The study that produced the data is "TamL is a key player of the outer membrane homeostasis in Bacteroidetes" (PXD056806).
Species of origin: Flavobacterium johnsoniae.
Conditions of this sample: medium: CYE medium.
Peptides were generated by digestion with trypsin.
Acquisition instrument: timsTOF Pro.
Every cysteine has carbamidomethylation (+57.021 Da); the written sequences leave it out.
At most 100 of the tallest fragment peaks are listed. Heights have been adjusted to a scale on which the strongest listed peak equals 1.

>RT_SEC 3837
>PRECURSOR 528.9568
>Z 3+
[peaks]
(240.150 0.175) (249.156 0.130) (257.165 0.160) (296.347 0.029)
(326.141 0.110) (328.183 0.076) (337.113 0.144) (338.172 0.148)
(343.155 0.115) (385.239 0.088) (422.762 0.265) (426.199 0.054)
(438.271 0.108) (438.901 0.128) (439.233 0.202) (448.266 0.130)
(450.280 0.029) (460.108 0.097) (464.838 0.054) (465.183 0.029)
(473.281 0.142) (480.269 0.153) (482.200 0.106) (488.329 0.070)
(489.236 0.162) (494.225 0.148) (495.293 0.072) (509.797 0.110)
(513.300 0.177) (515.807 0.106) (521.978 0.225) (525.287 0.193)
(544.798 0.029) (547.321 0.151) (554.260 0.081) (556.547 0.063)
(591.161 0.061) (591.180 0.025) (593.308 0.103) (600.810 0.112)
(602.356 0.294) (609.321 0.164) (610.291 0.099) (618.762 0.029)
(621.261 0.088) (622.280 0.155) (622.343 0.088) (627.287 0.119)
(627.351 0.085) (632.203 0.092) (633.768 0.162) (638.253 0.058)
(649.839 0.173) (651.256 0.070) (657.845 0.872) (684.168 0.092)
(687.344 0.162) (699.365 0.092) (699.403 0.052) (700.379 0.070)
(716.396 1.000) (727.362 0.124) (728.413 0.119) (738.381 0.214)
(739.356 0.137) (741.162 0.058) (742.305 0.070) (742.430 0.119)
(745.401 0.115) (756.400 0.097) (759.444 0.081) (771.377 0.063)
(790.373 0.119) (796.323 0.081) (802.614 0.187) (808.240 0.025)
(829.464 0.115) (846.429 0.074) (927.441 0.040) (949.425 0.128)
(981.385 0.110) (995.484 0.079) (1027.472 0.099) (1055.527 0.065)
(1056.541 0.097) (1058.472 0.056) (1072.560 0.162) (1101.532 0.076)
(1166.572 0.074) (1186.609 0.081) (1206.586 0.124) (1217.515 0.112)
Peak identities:
602.36 y5
716.40 y6 +N
829.46 y7 +L
1072.56 y9 +NE
600.81 y10^2 +Q
385.24 b4
513.30 b5 +Q
627.35 b6 +N
756.40 b7 +E
699.37 y6-NH3
1055.53 y9-NH3
495.29 b5-H2O
738.38 b7-H2O
739.36 b7-NH3
328.18 DLV internal
Possible sequences: {"VTLAQNELNDLVQK": "fairly high"}
PTMs: none | Chemical formula: C68H117N19O24 | Theoretical neutral mass: 1583.8519 Da | Precursor mass error: -2.1 ppm | Explained intensity: 24% | Bond coverage: 6 of 13 | Protein match: Outer membrane protein beta-barrel domain-containing protein (Fjoh_1789, A5FIZ8) | Location: 87-100 | Taxon: Flavobacterium johnsoniae | Precursor neutral mass: 1583.849 Da | Residues whose order the peaks leave open: V1-A4, D10-K14